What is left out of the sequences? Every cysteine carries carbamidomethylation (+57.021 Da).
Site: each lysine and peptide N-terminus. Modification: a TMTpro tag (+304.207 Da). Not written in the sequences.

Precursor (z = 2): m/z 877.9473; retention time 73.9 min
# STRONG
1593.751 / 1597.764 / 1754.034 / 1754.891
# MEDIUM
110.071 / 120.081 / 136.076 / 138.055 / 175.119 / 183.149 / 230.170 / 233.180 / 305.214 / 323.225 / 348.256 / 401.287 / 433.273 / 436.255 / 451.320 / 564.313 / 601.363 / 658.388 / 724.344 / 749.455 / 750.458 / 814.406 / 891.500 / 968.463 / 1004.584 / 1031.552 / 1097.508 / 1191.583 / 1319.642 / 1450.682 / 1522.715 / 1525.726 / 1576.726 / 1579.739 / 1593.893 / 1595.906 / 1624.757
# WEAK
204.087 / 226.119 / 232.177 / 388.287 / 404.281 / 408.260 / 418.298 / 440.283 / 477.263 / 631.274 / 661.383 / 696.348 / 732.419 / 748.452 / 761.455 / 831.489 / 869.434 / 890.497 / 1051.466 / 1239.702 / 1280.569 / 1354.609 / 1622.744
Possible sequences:
* MQCPFEQELLR, 99%
Precursor mass error: -0.9 ppm | Intensity explained: 32% | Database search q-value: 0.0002 | Precursor neutral mass: 1753.880 Da | Order not fixed by the main ion series: P4-F5, Q7-E8
Labelled peaks:
1754.891,precursor
1031.552,y8
175.119,y1
724.344,b3
305.214,whole tag
658.388,y5
436.255,b1
1191.583,y9
1319.642,y10
120.081,immonium F
564.313,b2
1097.508,b6
968.463,b5
401.287,y3
408.260,a1
696.348,a3
1354.609,b8
869.434,precursor-NH3(2+)

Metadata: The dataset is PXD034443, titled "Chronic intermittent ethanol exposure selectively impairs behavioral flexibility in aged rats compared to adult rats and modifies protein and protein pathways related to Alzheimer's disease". The material is from Rattus norvegicus. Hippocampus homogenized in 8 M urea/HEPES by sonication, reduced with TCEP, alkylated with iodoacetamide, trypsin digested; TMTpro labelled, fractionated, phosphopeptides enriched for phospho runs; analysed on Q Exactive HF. The proteins were cleaved with trypsin. For these measurements the instrument was Q Exactive HF.